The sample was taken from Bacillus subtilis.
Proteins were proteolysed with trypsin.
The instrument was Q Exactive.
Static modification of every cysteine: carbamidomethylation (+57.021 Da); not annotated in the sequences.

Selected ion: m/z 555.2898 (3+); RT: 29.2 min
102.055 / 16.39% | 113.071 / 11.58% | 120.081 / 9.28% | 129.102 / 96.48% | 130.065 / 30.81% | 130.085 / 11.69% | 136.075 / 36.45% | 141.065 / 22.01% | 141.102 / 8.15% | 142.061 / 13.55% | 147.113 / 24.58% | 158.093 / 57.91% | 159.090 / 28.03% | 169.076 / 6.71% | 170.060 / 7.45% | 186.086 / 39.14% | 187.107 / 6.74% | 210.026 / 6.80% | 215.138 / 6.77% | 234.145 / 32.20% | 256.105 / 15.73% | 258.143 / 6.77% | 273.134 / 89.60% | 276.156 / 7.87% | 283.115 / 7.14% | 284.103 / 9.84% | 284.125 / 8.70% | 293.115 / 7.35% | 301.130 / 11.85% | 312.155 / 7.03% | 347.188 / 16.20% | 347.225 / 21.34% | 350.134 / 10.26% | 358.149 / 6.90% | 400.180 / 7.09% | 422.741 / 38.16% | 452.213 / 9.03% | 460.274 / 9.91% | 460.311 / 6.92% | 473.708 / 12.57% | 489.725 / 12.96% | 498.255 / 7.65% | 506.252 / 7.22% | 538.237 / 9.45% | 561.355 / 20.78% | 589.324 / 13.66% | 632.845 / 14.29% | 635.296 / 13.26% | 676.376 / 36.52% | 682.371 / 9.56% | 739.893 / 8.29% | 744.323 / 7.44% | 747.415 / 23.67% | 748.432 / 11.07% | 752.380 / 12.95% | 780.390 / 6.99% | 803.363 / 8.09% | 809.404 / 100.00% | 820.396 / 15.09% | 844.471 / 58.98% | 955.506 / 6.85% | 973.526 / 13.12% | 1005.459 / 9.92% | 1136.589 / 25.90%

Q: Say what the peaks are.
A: 102.055 = Imm-E; 129.102 = y1-H2O; 130.085 = y1-NH3; 136.075 = Imm-Y; 147.113 = y1; 158.093 = a2; 186.086 = b2; 215.138 = int(TL); 234.145 = y2; 284.125 = int(PAN(deam)); 293.115 = int(YE); 347.225 = y3; 400.180 = b4; 422.741 = y8²⁺; 460.311 = y4; 498.255 = int(PAN(deam)TL); 561.355 = y5; 632.845 = y11²⁺; 676.376 = y6; 682.371 = y12²⁺; 739.893 = y13²⁺; 747.415 = y7; 803.363 = b7-NH3; 820.396 = b7; 844.471 = y8; 955.506 = y9-H2O; 973.526 = y9; 1136.589 = y10

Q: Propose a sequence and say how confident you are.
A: NADVKYEPAN(deam)TLLSK - confident

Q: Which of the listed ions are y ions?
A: y1, y2, y3, y4, y5, y6, y7, y8, y9, y10, y11, y12 and y13.

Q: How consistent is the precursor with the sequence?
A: From the calculated m/z, 555.2894, an error of +0.7 ppm follows.

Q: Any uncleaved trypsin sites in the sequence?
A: Yes, 1; the enzyme did not cut after K5.

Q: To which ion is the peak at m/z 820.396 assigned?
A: The annotation at m/z 820.396 is b7, which stands for the first 7 residues (NADVKYE), charge 1+.